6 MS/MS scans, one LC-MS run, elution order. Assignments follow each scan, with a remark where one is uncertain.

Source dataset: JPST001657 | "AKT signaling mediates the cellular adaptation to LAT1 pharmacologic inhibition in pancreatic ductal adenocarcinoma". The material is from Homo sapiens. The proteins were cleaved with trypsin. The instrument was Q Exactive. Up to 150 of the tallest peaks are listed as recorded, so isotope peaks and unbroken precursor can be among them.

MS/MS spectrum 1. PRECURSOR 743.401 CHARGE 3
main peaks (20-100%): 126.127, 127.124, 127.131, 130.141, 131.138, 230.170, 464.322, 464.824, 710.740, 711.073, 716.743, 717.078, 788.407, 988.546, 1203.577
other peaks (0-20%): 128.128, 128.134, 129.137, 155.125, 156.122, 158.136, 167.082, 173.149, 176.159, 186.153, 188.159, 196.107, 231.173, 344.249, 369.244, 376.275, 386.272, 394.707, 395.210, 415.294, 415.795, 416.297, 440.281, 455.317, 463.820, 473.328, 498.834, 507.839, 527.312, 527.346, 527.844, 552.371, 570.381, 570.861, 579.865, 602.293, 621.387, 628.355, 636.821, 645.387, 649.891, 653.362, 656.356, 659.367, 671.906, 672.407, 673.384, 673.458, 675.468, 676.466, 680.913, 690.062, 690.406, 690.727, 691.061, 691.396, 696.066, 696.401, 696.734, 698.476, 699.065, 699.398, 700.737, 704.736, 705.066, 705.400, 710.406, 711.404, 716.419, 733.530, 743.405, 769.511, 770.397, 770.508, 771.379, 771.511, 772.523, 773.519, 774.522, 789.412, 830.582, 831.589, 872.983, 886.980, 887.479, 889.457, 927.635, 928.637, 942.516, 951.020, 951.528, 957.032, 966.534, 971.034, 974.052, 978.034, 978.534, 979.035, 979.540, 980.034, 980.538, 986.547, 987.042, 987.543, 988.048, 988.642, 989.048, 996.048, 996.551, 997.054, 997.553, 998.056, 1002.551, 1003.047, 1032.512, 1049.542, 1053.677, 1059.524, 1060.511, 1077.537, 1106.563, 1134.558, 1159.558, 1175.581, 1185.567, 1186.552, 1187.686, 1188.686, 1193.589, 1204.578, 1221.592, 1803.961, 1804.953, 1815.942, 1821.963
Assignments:
mz,ion
126.127,reporter ion
127.124,reporter ion
127.131,reporter ion
128.128,reporter ion
128.134,reporter ion
129.137,reporter ion
130.141,reporter ion
131.138,reporter ion
230.170,whole tag
231.173,whole tag 13C
376.275,y1+
386.272,b1+
394.707,b5++
395.210,b5++ 13C
415.795,y3++
416.297,y3++ 13C
440.281,b2-NH3+
455.317,internal PK(tmt)
464.322,y4++
464.824,y4++ 13C
498.834,y5-H3PO4++
527.312,b3-NH3+
527.346,y6-H3PO4++
527.844,y6-H3PO4++ 13C
552.371,internal PPK(tmt)
570.861,y7-H3PO4++
602.293,b10-H3PO4++
621.387,y8-H3PO4++
645.387,a4+
656.356,b4-NH3+
671.906,y9-H3PO4++
672.407,y9-H3PO4++ 13C
673.384,b4+
710.740,precursor-H3PO4+++
711.073,precursor-H3PO4+++ 13C
711.404,precursor-H3PO4+++ 13C2
733.530,y2+
743.405,precursor+++
770.397,b5-H2O+
771.379,b5-NH3+
788.407,b5+
789.412,b5+ 13C
830.582,y3+
831.589,y3+ 13C
872.983,y13-H3PO4++
889.457,b6+
927.635,y4+
928.637,y4+ 13C
1049.542,a8+
1053.677,y6-H3PO4+
1059.524,b8-H2O+
1060.511,b8-NH3+
1077.537,b8+
1106.563,a9+
1134.558,b9+
1203.577,b10-H3PO4+
1204.578,b10-H3PO4+ 13C
Proposed sequence: (tmt)-RASEDTTSGS(ph)PPK(tmt)K(tmt)
Est. probability: 99%
Cleavages seen: 10 of 13; From protein: Apoptosis inhibitor 5 (API5, Q9BZZ5); Protein positions: 455-468

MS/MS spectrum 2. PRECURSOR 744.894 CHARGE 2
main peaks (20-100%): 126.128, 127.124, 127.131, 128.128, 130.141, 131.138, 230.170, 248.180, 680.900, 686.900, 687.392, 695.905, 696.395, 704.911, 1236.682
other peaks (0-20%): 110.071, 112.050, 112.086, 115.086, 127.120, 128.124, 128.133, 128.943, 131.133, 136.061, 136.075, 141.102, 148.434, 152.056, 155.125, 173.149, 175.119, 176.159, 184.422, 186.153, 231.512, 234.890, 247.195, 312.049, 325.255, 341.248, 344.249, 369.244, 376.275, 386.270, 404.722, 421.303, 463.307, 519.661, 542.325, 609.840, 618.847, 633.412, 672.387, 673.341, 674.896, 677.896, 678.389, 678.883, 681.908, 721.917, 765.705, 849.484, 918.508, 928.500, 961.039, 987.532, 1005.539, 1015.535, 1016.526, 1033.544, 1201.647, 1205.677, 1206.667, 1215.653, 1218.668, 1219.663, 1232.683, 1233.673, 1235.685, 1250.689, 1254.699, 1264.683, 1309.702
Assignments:
mz,ion
112.086,immonium R-NH3
126.128,reporter ion
127.120,reporter ion
127.124,reporter ion
127.131,reporter ion
128.124,reporter ion
128.128,reporter ion
128.133,reporter ion
130.141,reporter ion
131.133,reporter ion
131.138,reporter ion
230.170,whole tag
376.275,y1+
386.270,b1+
463.307,y2+
542.325,b3-H3PO4+
633.412,y4+
695.905,precursor-H3PO4++
849.484,y6+
918.508,y7-H3PO4+
928.500,b7-H3PO4+
1005.539,y8-H3PO4+
1015.535,b8-H3PO4+
Proposed sequence: (tmt)-RSS(ph)SEGLSK(tmt)
Est. probability: 85%
Other candidates: (tmt)-RS(ph)SSEGLSK(tmt) (10%)
These differ only in where the modification sits.
Cleavages seen: 5 of 8; From protein: Leucine zipper protein 1 (LUZP1, Q86V48); Protein positions: 572-580

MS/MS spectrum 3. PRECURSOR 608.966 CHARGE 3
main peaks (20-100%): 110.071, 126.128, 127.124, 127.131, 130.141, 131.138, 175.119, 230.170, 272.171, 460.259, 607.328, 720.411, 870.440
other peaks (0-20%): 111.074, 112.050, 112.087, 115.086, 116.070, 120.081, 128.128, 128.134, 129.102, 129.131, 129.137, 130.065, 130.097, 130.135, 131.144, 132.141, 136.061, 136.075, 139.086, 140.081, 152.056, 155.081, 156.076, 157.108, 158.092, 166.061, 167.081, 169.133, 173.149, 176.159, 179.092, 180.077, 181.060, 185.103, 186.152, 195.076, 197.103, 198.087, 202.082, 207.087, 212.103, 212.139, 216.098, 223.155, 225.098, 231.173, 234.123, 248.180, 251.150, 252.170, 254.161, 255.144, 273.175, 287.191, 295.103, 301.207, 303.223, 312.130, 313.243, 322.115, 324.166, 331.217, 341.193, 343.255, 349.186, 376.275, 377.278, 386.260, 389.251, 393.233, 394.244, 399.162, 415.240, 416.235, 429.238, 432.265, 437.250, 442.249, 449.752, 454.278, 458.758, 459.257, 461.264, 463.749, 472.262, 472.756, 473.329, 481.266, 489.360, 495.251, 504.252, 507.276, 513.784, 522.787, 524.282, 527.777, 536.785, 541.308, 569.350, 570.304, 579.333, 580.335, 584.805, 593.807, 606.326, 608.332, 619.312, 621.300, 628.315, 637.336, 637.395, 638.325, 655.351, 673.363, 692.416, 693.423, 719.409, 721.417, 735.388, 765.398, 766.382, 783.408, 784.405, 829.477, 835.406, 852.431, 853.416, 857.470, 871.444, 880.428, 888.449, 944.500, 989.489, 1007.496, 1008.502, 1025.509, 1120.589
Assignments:
mz,ion
110.071,immonium H
111.074,immonium H 13C
112.087,immonium R-NH3
120.081,immonium F
126.128,reporter ion
127.124,reporter ion
127.131,reporter ion
128.128,reporter ion
128.134,reporter ion
129.131,reporter ion
129.137,reporter ion
130.135,reporter ion
130.141,reporter ion
131.138,reporter ion
131.144,reporter ion
132.141,reporter ion 13C
157.108,y1-H2O+
158.092,y1-NH3+
175.119,y1+
197.103,internal HS-CO
198.087,internal SQ-H2O
202.082,internal NS
207.087,internal HS-H2O
216.098,internal SQ
223.155,internal LH-CO
225.098,internal HS
230.170,whole tag
231.173,whole tag 13C
251.150,internal LH
254.161,y2-H2O+
255.144,y2-NH3+
272.171,y2+
273.175,y2+ 13C
303.223,a1+
331.217,b1+
341.193,y3-H3PO4+
429.238,b5++
432.265,a2+
442.249,b2-H2O+
454.278,y4-H3PO4+
460.259,b2+
461.264,b2+ 13C
463.749,b6-H2O++
472.756,b6++
504.252,y9-H3PO4++
527.777,b7-H2O++
536.785,b7++
541.308,y5-H3PO4+
579.333,a3+
580.335,a3+ 13C
584.805,b8-H2O++
593.807,b8++
607.328,b3+
608.332,b3+ 13C
628.315,b9-H2O++
655.351,y6-H3PO4+
692.416,a4+
693.423,a4+ 13C
720.411,b4+
721.417,b4+ 13C
783.408,y7-H3PO4+
784.405,y7-H3PO4+ 13C
829.477,a5+
857.470,b5+
870.440,y8-H3PO4+
871.444,y8-H3PO4+ 13C
944.500,b6+
1007.496,y9-H3PO4+
1008.502,y9-H3PO4+ 13C
1120.589,y10-H3PO4+
Proposed sequence: (tmt)-TEFLHSQNSLS(ph)PR
Est. probability: 80%
Other candidates: (tmt)-TEFLHSQNS(ph)LSPR (15%)
These differ only in where the modification sits.
From protein: Signal-induced proliferation-associated protein 1 (SIPA1, Q96FS4); Protein positions: 829-841

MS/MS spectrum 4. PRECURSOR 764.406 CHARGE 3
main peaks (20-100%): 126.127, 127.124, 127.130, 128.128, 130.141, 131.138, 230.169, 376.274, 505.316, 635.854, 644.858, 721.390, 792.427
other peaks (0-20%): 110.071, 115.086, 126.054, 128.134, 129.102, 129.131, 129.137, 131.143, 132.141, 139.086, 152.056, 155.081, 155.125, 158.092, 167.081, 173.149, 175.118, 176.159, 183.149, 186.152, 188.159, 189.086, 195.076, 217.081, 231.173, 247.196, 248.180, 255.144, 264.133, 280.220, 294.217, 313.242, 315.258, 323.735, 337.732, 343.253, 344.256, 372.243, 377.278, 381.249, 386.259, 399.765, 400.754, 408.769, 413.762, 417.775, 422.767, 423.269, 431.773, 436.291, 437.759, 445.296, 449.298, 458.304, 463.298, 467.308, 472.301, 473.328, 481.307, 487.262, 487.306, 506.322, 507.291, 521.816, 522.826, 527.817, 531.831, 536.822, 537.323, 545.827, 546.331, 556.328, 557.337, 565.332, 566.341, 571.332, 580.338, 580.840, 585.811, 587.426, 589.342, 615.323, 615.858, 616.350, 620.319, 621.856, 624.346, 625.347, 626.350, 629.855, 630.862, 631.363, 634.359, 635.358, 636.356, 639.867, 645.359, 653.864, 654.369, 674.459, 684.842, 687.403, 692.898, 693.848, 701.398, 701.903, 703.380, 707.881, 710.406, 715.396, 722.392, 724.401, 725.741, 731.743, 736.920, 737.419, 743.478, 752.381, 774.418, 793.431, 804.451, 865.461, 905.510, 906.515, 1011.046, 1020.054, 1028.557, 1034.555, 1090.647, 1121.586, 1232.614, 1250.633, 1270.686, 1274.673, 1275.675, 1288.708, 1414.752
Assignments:
mz,ion
126.127,reporter ion
127.124,reporter ion
127.130,reporter ion
128.128,reporter ion
128.134,reporter ion
129.131,reporter ion
129.137,reporter ion
130.141,reporter ion
131.138,reporter ion
131.143,reporter ion
132.141,reporter ion 13C
189.086,internal ES-CO
217.081,internal ES
230.169,whole tag
231.173,whole tag 13C
294.217,b1++
337.732,b2++
372.243,b3-H3PO4++
376.274,y1+
377.278,y1+ 13C
422.767,b4-H3PO4++
423.269,b4-H3PO4++ 13C
472.301,b5-H3PO4++
487.306,y2-H2O+
505.316,y2+
506.322,y2+ 13C
536.822,b6-H3PO4++
537.323,b6-H3PO4++ 13C
580.338,b7-H3PO4++
580.840,b7-H3PO4++ 13C
585.811,b6++
587.426,b1+
616.350,y3-H2O+
620.319,b7-H2O++
634.359,y3+
635.358,y3+ 13C
644.858,b8-H3PO4++
645.359,b8-H3PO4++ 13C
674.459,b2+
684.842,b8-H2O++
693.848,b8++
701.398,b9-H3PO4++
701.903,b9-H3PO4++ 13C
703.380,y4-H2O+
721.390,y4+
722.392,y4+ 13C
731.743,precursor-H3PO4+++
736.920,b10-H3PO4++
737.419,b10-H3PO4++ 13C
743.478,b3-H3PO4+
774.418,y5-H2O+
792.427,y5+
793.431,y5+ 13C
905.510,y6+
906.515,y6+ 13C
1034.555,y7+
1121.586,y8+
1232.614,y9-H2O+
1250.633,y9+
1288.708,b8-H3PO4+
Proposed sequence: (tmt)-K(tmt)SS(ph)TVESEIASEEK(tmt)
Est. probability: 80%
Other candidates: (tmt)-K(tmt)SST(ph)VESEIASEEK(tmt) (15%)
These differ only in where the modification sits.
From protein: Zinc finger and BTB domain-containing protein 1 (ZBTB1, Q9Y2K1); Protein positions: 303-316

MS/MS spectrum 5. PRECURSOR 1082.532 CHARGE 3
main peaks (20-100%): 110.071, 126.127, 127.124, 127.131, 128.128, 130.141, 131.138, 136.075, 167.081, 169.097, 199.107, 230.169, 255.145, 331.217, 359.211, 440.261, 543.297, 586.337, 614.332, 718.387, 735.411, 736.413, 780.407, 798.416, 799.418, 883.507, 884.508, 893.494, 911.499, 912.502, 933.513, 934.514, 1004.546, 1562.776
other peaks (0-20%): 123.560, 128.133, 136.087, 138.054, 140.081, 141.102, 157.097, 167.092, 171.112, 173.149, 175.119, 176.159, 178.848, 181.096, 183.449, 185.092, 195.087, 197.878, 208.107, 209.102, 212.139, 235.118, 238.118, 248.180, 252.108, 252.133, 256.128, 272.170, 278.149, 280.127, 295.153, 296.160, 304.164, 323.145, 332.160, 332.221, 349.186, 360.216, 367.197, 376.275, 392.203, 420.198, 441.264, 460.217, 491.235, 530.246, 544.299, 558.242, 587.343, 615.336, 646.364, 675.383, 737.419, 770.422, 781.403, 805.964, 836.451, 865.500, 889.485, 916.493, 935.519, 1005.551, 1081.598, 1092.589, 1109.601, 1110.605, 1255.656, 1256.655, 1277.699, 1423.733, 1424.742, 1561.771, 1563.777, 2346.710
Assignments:
mz,ion
110.071,immonium H
126.127,reporter ion
127.124,reporter ion
127.131,reporter ion
128.128,reporter ion
128.133,reporter ion
130.141,reporter ion
131.138,reporter ion
136.075,immonium Y
141.102,internal AP-CO
157.097,internal PS-CO
167.081,internal PS-H2O
167.092,internal GH-CO
169.097,internal AP
171.112,internal PT-CO
175.119,y1+
181.096,internal PT-H2O
185.092,internal PS
195.087,internal GH
199.107,internal PT
209.102,internal HA
230.169,whole tag
238.118,internal PSA-H2O
252.108,internal GGH
255.145,y2-NH3+
256.128,internal PSA
272.170,y2+
278.149,internal PTP-H2O
296.160,internal PTP
323.145,internal AGGH
331.217,a1+
332.160,internal PAY
332.221,a1+ 13C
359.211,b1+
360.216,b1+ 13C
367.197,internal PTPA
420.198,internal PAGGH
440.261,y4+
441.264,y4+ 13C
460.217,internal PAYQ
491.235,internal PAGGHA
543.297,b3+
544.299,b3+ 13C
586.337,a4+
587.343,a4+ 13C
614.332,b4+
615.336,b4+ 13C
718.387,y7-NH3+
735.411,y7+
736.413,y7+ 13C
737.419,y7+ 13C2
770.422,a6+
780.407,b6-H2O+
781.403,b6-H2O+ 13C
798.416,b6+
799.418,b6+ 13C
836.451,y8+
883.507,a7+
884.508,a7+ 13C
893.494,b7-H2O+
911.499,b7+
912.502,b7+ 13C
916.493,y9-NH3+
933.513,y9+
934.514,y9+ 13C
935.519,y9+ 13C2
1004.546,y10+
1005.551,y10+ 13C
1081.598,a9+
1109.601,b9+
1110.605,b9+ 13C
1255.656,y13+
1256.655,y13+ 13C
1277.699,b11+
1423.733,y15+
1424.742,y15+ 13C
Proposed sequence: (tmt)-EPSAPSIPTPAYQSS(ph)PAGGHAPTPPTPAPR
Est. probability: 75%
Other candidates: (tmt)-EPSAPSIPTPAYQS(ph)SPAGGHAPTPPTPAPR (15%); (tmt)-EPSAPSIPTPAY(ph)QSSPAGGHAPTPPTPAPR (10%)
These differ only in where the modification sits.
From protein: Programmed cell death 6-interacting protein (PDCD6IP, Q8WUM4); Protein positions: 716-745

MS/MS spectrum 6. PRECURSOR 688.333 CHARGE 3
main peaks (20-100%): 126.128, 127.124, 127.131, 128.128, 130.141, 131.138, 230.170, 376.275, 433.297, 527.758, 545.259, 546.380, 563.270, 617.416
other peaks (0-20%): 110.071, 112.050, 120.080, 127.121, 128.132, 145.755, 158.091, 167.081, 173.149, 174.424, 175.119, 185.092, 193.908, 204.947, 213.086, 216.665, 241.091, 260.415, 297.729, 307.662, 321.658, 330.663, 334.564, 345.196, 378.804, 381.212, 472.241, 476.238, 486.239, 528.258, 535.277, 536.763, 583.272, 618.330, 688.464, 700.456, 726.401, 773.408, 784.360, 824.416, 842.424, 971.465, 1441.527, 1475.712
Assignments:
mz,ion
126.128,reporter ion
127.121,reporter ion
127.124,reporter ion
127.131,reporter ion
128.128,reporter ion
128.132,reporter ion
130.141,reporter ion
131.138,reporter ion
167.081,internal SP-H2O
185.092,internal SP
230.170,whole tag
345.196,b1+
376.275,y1+
433.297,y2+
476.238,b2+
535.277,a3+
545.259,b3-H2O+
546.380,y3+
563.270,b3+
617.416,y4+
700.456,y5-CH4SO+
773.408,b5+
842.424,b6-H3PO4+
971.465,b7-H3PO4+
Proposed sequence: (tmt)-DMSPLS(ph)ETEM(ox)ALGK(tmt)
Est. probability: 95%
Cleavages seen: 8 of 13; From protein: Microtubule-associated protein 4 (MAP4, P27816); Protein positions: 505-518